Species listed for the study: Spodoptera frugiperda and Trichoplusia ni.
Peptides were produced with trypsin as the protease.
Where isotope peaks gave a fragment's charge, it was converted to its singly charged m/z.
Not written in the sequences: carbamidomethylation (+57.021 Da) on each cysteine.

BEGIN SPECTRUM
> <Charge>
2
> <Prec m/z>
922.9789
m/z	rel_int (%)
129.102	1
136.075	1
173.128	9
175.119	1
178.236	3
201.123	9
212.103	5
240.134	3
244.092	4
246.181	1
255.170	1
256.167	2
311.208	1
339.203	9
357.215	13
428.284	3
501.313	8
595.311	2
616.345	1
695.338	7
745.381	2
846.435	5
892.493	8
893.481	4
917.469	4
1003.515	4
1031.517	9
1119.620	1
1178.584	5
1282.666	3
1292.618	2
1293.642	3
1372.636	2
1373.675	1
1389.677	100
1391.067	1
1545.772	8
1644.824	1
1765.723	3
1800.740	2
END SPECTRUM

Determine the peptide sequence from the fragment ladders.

Precursor m/z = 922.9789, charge = 2+, neutral mass = 1843.943 Da.

y ladder (C-terminus first), start = water + proton (19.018):
y1 175.119: +156.101 = R
y 501.313: +326.194 = a stretch of undetermined residues
y 616.345: +115.032 = D
y 745.381: +129.036 = E
y 846.435: +101.054 = T
y 917.469: +71.034 = A
y 1031.517: +114.048 = N
y 1178.584: +147.067 = F
y 1292.618: +114.034 = N
y 1389.677: +97.059 = P
y 1545.772: +156.095 = a gap consistent with R, or G + V
y 1644.824: +99.052 = V
The gap from the last y ion to the whole peptide (MH+) is 200.13, which corresponds to a gap consistent with L/I + S, or T + V

b series read N-terminus first; origin at a proton (1.007):
b2 201.123: +200.116 = a gap consistent with L/I + S, or T + V
b 357.215: +156.092 = a gap consistent with R, or G + V

From b 357.215, y 1545.772 and the neutral mass: 57.03 = G
From b 357.215, y 1389.677 and the neutral mass: 99.07 = V

Combined: (200.116 Da)VGVPNFNATED(326.194 Da)R. These steps give only the mass of each gap.

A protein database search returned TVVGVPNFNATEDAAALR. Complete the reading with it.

200.116 = TV (calculated 200.116)
326.194 = AAAL (calculated 326.195)
Its calculated mass is 1843.943 Da, and the precursor gives 1843.943.

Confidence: 0.99
Fragment annotation: 175.119 y1, 501.313 y5, 616.345 y6, 745.381 y7, 846.435 y8, 917.469 y9, 1031.517 y10, 1178.584 y11, 1292.618 y12, 1389.677 y13, 695.338 y13++, 1545.772 y15, 1644.824 y16, 201.123 b2, 357.215 b4, 1372.636 y13-NH3, 339.203 b4-H2O, 173.128 a2, 212.103 PN internal, 256.167 VVG internal